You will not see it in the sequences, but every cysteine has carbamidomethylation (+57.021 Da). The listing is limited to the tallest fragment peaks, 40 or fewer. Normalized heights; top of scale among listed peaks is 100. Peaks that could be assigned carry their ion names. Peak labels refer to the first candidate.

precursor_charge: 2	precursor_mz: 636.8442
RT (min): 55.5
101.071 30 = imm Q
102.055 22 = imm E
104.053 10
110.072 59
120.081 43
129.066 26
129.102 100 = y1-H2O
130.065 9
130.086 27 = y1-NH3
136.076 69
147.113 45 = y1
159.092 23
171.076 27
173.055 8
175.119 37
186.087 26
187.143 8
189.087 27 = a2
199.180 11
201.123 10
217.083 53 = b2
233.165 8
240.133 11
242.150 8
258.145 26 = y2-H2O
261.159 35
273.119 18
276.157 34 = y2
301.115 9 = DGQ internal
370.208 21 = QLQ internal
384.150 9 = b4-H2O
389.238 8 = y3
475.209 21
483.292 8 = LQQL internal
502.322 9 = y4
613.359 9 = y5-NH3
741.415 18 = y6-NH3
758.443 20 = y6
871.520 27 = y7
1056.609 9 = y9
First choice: TDGQLQQLIEK
Estimated probability: 0.50
Could also be: TDGQLQQLLEK (0.50)
These differ only by I and L, which have the same mass.

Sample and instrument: The sample was obtained from Dreissena polymorpha. The study looks for immune proteins of the zebra mussel Dreissena polymorpha by exposing pooled hemolymph ex vivo for 4 h to the protozoan Cryptosporidium parvum or to RNA poly I:C (a virus mimic), against unexposed controls. Hemocytes and plasma were analysed separately by label-free shotgun proteomics, with five replicates per condition and compartment. Digestion: trypsin. Acquisition instrument: Q Exactive HF.